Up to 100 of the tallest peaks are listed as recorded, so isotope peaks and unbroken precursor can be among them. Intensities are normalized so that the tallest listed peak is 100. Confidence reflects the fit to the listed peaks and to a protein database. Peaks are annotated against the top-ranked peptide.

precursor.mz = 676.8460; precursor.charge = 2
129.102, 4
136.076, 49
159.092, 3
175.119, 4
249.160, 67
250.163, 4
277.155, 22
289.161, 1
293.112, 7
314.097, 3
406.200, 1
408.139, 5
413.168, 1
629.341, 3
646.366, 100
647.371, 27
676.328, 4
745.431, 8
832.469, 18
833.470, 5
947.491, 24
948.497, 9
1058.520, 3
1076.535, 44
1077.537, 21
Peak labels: 175.119 = y1 +R, 289.161 = y2 +N, 646.366 = y5 +PLF, 745.431 = y6 +V, 832.469 = y7 +S, 947.491 = y8 +D, 1076.535 = y9 +E, 277.155 = b2 +LY, 406.200 = b3 +E, 629.341 = y5-NH3, 1058.520 = y9-H2O, 249.160 = a2, 293.112 = internal-YE, 408.139 = internal-YED, 136.076 = immonium Y, 250.163 = a2 iso1, 647.371 = y5 iso1, 833.470 = y7 iso1, 948.497 = y8 iso1, 1077.537 = y9 iso1
Candidate peptides:
- LYEDSVPLFNR (high)
Calculated monoisotopic mass: 1351.6772 Da
Precursor error: +0.2 ppm
Share of listed intensity explained: 97%
Bond coverage: 7 of 10
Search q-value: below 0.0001
Organism: Pseudomonas putida

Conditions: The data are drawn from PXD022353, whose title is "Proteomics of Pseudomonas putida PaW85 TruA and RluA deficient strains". The origin of the sample is Pseudomonas putida KT2440. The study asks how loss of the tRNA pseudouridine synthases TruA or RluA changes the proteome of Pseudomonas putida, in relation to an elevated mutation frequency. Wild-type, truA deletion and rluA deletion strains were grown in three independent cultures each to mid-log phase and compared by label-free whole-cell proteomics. The sample: strain: PaW85 (KT2440 isogenic); material: whole cells; genotype: truA deletion; medium: M9 glucose + casamino acids; time: mid-log phase. Digestion: trypsin. Data were collected on LTQ Orbitrap XL.